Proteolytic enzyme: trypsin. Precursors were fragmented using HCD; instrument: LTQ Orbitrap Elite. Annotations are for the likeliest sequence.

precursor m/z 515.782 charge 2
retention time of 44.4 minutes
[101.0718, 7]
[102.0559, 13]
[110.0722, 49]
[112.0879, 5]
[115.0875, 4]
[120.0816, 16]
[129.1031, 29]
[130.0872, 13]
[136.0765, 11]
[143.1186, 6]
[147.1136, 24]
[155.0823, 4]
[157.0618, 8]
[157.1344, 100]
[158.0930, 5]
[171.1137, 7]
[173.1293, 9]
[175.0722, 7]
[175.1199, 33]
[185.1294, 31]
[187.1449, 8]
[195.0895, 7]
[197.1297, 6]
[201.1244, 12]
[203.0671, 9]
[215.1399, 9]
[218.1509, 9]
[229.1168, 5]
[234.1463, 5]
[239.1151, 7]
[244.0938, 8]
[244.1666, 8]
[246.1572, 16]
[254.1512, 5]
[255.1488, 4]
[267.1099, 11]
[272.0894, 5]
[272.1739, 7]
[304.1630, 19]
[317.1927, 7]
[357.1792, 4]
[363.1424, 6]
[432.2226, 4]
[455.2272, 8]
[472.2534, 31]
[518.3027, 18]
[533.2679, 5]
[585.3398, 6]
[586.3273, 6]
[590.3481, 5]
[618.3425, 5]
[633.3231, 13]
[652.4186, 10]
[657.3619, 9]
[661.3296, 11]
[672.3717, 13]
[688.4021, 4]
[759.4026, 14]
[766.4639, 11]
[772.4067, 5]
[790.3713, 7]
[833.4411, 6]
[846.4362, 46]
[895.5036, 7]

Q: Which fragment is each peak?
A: 175.1199 = y1 +R | 246.1572 = y2 +A | 472.2534 = y4 +PE | 585.3398 = y5 +L | 672.3717 = y6 +S | 759.4026 = y7 +S | 846.4362 = y8 +S | 185.1294 = b2 +AL | 158.0930 = y1-NH3 | 455.2272 = y4-NH3 | 254.1512 = b3-H2O | 157.1344 = a2 | 244.1666 = a3 | 102.0559 = immonium E | 112.0879 = immonium R-NH3

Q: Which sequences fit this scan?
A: ALSSSLPEAR
Certainty: 99%
Alternative assignments: none found

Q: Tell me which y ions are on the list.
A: y1, y2, y4, y5, y6, y7 and y8.

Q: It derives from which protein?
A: Protein transport protein SEC24 (SEC24, Q5AQ76), residues 657 to 666.

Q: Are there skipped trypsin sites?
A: None.